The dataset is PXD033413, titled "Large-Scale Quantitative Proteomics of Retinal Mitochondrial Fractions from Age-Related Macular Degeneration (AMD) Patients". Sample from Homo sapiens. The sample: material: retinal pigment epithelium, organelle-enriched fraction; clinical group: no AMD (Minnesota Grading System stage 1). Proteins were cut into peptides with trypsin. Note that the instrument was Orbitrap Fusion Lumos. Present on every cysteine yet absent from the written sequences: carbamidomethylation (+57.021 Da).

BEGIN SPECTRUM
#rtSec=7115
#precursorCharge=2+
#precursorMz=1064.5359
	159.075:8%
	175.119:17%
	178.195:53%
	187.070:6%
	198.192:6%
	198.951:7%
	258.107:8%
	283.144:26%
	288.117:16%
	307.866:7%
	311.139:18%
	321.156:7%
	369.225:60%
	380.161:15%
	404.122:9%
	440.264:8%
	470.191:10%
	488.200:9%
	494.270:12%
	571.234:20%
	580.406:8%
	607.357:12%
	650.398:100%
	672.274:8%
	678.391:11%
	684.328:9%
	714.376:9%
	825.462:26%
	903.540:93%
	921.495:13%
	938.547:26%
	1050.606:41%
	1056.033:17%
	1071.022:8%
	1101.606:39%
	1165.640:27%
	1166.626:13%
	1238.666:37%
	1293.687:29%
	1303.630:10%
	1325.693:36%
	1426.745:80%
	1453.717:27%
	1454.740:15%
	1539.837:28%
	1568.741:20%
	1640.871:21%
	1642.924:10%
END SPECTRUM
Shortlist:
* TGEAETITSHYLFALGVYR (prob. 0.99)
Mods: none
Formula: C97H146N24O30
Calculated mass: 2127.0637 Da
Mass error: -3.0 ppm
Matched intensity: 42%
Fragment ions: y(1) = 175.12, y(4) = 494.27, y(5) = 607.36, y(6) = 678.39, y(7) = 825.46, y(8) = 938.55, y(9) = 1101.61, y(10) = 1238.67, y(11) = 1325.69, y(12) = 1426.75, y(13) = 1539.84, y(14) = 1640.87, b(2) = 159.08, b(3) = 288.12, b(5) = 488.20, b(12) = 1303.63, y(2)-NH3 = 321.16, b(5)-H2O = 470.19, b(6)-H2O = 571.23, b(7)-H2O = 684.33, p-NH3 2+ = 1056.03, GE internal = 187.07, GEA internal = 258.11
Further peaks fit a co-eluting peptide: YFSYDCGADFPGVPLAPPR, 2+, precursor 1064.99. Ions: b(2) = 311.14, y(3) = 369.23, y(4) = 440.26, y(6) = 650.40, y(9) = 903.54, y(10) = 1050.61, y(11) = 1165.64, y(13) = 1293.69, y(14) = 1453.72, y(15) = 1568.74